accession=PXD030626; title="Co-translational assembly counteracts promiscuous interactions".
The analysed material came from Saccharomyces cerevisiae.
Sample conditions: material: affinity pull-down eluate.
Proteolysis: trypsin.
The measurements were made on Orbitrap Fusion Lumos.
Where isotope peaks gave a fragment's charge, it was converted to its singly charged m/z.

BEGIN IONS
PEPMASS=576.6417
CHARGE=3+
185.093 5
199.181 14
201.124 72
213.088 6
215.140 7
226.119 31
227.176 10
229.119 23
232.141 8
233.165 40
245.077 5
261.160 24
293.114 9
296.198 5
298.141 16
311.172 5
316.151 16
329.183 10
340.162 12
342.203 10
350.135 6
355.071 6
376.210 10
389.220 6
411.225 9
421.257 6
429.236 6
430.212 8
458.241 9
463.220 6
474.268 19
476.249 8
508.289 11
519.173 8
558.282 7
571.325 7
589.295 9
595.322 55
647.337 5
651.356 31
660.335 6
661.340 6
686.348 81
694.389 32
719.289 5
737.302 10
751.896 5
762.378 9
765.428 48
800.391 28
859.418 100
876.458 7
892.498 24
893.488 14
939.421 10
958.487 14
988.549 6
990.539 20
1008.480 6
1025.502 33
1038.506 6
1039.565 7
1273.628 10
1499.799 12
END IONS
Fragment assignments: y5 647.337; y7 +PD 859.418; y7(2+) 430.212; y8 +V 958.487; y11 +DSL 1273.628; y13 +LL 1499.799; b2 +DI 229.119; b3 +L 342.203; a2 201.124; LDS-H2O internal 298.141; LDS internal 316.151; LLDS internal 429.236
Possible sequences:
  DILLDSLVPDQDKEK: probable
Modifications: none | Calculated monoisotopic mass: 1726.8989 Da | Precursor error: +2.5 ppm | Matched intensity: 28% | Bonds covered: 6 of 14 | Taxon: Saccharomyces cerevisiae | Neutral mass: 1726.903 Da | Stretches of unproven order: D1-I2, D5-L7, P9-D10, Q11-K15
Likely co-fragmented peptide: LFQSILPQNPDIEGR [z=3] - y2 232.141; b2 261.160; b3 389.220; y4 474.268; b4 476.249; y5 589.295; y6 686.348; y7 800.391; y9 1025.502